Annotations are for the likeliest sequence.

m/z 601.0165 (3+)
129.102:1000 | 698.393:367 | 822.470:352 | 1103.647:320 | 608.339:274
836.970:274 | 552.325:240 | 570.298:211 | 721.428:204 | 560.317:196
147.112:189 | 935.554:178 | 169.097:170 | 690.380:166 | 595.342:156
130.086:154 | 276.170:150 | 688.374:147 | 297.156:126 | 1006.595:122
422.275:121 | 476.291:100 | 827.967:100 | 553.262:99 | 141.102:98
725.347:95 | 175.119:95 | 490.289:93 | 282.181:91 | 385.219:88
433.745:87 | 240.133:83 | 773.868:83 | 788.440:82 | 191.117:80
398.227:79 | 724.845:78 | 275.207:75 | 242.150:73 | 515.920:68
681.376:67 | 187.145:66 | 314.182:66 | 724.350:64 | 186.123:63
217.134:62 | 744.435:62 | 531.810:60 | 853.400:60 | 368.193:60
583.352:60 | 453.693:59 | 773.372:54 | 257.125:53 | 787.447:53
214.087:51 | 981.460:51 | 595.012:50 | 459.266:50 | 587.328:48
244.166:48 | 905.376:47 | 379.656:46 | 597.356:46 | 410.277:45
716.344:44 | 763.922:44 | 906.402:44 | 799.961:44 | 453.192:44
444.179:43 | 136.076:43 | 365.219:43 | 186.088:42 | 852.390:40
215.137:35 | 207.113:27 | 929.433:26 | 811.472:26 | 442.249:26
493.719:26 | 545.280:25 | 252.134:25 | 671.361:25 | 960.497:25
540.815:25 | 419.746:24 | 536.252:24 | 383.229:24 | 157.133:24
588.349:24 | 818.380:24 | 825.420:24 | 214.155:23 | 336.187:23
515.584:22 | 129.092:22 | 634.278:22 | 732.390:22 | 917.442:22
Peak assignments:
- 147.112: y1
- 275.207: y2
- 422.275: y3
- 608.339: y5
- 721.428: y6
- 822.470: y7
- 935.554: y8
- 1006.595: y9
- 1103.647: y10
- 552.325: y10^2+
- 744.435: y14^2+
- 836.970: y16^2+
- 186.123: b2
- 314.182: b3
- 385.219: b4
- 570.298: b6
- 698.393: b7
- 398.227: b8^2+
- 433.745: b9^2+
- 490.289: b10^2+
- 540.815: b11^2+
- 597.356: b12^2+
- 690.380: b14^2+
- 763.922: b15^2+
- 827.967: b16^2+
- 129.102: y1-H2O
- 130.086: y1-NH3
- 169.097: b2-NH3
- 297.156: b3-NH3
- 368.193: b4-NH3
- 531.810: b11-H2O^2+
- 588.349: b12-H2O^2+
- 595.012: precursor-H2O^3+
- 595.342: precursor-NH3^3+
- 186.088: internal GQ
- 187.145: internal LT-CO
- 215.137: internal LT
- 257.125: internal GQA
- 276.170: internal FK
- 282.181: internal PAL
- 383.229: internal PALT
- 410.277: internal KPAL
Possible sequences: {"KGQAGQKPALTIGEFKK": "99%"}
PTMs: none
Error: +1.1 ppm
Intensity explained: 67%
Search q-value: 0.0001
Stretches of unproven order: G5-Q6, G13-E14

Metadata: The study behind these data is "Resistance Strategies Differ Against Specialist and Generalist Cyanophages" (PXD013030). Recorded for this sample: organism: Synechococcus; treatment: cyanophage infection. Protein digestion was performed with trypsin. MS/MS on Q Exactive, fragmentation by HCD.